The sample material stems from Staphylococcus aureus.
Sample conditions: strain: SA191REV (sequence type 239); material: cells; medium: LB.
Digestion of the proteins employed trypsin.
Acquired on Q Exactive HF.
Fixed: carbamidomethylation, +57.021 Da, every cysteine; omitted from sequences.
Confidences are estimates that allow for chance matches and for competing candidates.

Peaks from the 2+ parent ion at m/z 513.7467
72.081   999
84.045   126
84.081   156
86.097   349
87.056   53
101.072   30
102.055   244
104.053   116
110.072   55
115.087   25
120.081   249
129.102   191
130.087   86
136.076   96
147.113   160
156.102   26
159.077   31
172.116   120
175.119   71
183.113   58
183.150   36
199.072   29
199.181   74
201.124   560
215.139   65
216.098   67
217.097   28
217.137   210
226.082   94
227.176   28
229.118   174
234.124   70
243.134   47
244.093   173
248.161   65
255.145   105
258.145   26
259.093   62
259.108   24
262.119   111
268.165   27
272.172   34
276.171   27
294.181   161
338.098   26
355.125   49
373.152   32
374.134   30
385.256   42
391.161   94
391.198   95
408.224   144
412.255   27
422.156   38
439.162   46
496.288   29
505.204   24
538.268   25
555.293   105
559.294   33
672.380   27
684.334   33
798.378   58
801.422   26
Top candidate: VENEFNFK, probability 99%
Modifications: none
Molecular formula: C47H67N11O15
Precursor mass error: -2.9 ppm
Share of listed intensity explained: 66%
Backbone bonds with an ion: 6 of 7
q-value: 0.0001
Source protein: Fur family transcriptional regulator (fur_1, A0A380EJG4)
Location: 21-28
Organism: Staphylococcus aureus
Ions assigned:
mz,ion
72.08,imm(V)
84.05,imm(E-H2O)
84.08,imm(K-NH3)
87.06,imm(N)
102.06,imm(E)
120.08,imm(F)
129.10,y1-H2O
130.09,y1-NH3
147.11,y1
201.12,a2
216.10,internal-EN-CO
226.08,internal-EN-H2O
229.12,b2
234.12,internal-FN-CO
244.09,internal-EN
262.12,internal-FN
276.17,y2-H2O
294.18,y2
373.15,internal-NEF-H2O
391.16,internal-NEF
391.20,y3-NH3
408.22,y3
505.20,internal-NEFN
538.27,y4-NH3
555.29,y4
684.33,y5
798.38,y6